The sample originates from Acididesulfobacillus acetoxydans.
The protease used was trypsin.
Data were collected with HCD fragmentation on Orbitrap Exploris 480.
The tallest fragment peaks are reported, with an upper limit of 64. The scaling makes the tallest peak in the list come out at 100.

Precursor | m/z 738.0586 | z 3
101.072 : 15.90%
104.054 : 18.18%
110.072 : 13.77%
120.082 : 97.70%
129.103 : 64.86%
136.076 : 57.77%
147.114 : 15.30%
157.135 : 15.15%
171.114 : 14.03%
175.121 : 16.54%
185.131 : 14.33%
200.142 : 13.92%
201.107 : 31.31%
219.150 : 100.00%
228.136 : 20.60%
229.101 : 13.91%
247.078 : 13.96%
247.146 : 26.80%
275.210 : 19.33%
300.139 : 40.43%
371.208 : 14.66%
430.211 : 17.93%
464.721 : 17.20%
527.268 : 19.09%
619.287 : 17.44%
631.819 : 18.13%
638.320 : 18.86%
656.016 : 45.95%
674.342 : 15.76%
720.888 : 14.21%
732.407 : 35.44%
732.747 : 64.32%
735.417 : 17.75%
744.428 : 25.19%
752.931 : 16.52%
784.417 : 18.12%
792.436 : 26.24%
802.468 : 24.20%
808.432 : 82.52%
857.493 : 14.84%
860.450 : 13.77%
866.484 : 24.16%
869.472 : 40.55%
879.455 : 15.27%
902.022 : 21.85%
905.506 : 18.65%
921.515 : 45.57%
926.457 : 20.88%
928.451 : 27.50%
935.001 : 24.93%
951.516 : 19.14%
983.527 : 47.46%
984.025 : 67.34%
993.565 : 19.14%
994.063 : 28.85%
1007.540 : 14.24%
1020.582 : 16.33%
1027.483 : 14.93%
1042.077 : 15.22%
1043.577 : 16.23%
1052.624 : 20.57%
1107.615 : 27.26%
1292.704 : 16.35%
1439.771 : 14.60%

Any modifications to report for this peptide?
Yes, the peptide bears oxidation on M17.

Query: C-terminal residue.
Lysine (K)

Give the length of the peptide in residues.
It contains 20 residues.

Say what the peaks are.
y1: 147.11
y2: 275.21
y5: 638.32
y7: 808.43
y8: 921.52
y9: 1020.58
y10: 1107.62
y12: 1292.70
y13: 1439.77
y14++: 784.42
y16++: 869.47
y17++: 935.00
y18++: 983.53
y18+++: 656.02
b2: 247.15
y1-H2O: 129.10
y7-CH4SO: 744.43
y18-CH4SO++: 951.52
a2: 219.15
int PMA: 300.14
int PMAVQ: 527.27
int PMAVQF: 674.34
Q immonium: 101.07
M immonium: 104.05
F immonium: 120.08
y18++ isotope: 984.03

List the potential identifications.
VFPMAVQFNASVIGLTM[Oxidation]DKK
Confidence in the match: confident, 99%